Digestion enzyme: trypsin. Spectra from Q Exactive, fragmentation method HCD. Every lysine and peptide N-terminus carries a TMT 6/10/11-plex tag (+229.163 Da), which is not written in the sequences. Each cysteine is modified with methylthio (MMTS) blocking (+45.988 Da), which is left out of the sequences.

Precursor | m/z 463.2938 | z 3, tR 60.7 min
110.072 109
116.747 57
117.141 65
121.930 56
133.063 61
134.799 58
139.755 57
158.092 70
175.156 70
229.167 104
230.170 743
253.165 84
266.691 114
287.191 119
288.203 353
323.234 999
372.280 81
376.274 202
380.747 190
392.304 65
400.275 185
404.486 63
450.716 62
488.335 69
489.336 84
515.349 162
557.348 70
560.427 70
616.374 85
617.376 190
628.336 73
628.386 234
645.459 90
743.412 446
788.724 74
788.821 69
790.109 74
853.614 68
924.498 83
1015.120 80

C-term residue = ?
Lysine (K)

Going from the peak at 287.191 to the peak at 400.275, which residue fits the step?
The distance between the peaks is 113.084, which fits the residue mass of leucine or isoleucine (L/I), 113.084.

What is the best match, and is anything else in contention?
1) GLLDDLRK (prob. 99%)

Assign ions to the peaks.
m/z 230.170: whole tag
m/z 266.691: y2^2
m/z 287.191: b1
m/z 323.234: y3^2
m/z 372.280: a2
m/z 376.274: y1
m/z 380.747: y4^2
m/z 400.275: b2
m/z 515.349: y2-17
m/z 628.386: b4
m/z 645.459: y3
m/z 743.412: b5